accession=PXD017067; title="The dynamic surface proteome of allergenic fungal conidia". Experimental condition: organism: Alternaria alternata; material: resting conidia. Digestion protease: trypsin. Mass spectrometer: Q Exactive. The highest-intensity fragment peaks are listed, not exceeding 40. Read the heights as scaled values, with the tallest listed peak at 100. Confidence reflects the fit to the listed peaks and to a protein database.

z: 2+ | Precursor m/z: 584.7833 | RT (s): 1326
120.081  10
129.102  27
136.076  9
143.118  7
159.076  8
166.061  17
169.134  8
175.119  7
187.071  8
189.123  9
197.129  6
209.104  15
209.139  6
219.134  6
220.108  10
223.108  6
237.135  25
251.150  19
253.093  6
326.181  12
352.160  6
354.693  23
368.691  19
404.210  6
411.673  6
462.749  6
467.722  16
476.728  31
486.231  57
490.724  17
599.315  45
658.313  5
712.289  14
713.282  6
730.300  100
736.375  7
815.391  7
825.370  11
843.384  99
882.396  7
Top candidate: EDVRDDLHAV
Match confidence: likely, 75%
Measured neutral mass: 1167.552 Da
Matched peaks: 189.123 -> y2, 326.181 -> y3, 404.210 -> y7-H2O²⁺, 462.749 -> y8²⁺, 486.231 -> int DVRD, 490.724 -> b8²⁺, 712.289 -> b6-H2O, 730.300 -> b6, 815.391 -> a7, 825.370 -> b7-H2O, 843.384 -> b7